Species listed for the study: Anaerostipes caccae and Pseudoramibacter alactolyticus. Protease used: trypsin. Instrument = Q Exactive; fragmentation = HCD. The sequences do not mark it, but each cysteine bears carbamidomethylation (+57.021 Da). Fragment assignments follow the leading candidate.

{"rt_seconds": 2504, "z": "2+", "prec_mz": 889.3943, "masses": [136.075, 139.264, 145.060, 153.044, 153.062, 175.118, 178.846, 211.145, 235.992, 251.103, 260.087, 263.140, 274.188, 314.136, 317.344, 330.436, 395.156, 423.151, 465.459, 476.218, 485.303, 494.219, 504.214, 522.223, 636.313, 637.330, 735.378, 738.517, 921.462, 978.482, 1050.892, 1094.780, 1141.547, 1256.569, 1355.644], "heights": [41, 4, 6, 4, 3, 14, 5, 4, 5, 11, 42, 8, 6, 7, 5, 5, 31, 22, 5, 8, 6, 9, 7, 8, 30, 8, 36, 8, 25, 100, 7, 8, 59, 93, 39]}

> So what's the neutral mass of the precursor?
In daltons, 1776.774, from (m/z − 1.00728) × 2.

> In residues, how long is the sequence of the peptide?
Number of residues: 15.

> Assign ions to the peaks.
- 136.075: Imm-Y
- 145.060: b2
- 175.118: y1
- 260.087: b3
- 263.140: internal-YV
- 274.188: y2
- 395.156: a4
- 423.151: b4
- 504.214: b5-H2O
- 522.223: b5
- 636.313: y5
- 735.378: y6
- 921.462: y7
- 978.482: y8
- 1141.547: y9
- 1256.569: y10
- 1355.644: y11

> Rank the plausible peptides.
SGDYVDYGWVTCTVR (prob. 0.99)

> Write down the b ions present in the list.
b2, b3, b4 and b5.

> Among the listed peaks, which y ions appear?
y1, y2, y5, y6, y7, y8, y9, y10 and y11.

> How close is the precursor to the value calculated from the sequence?
We calculate m/z 889.3961, so the error is -2.1 ppm.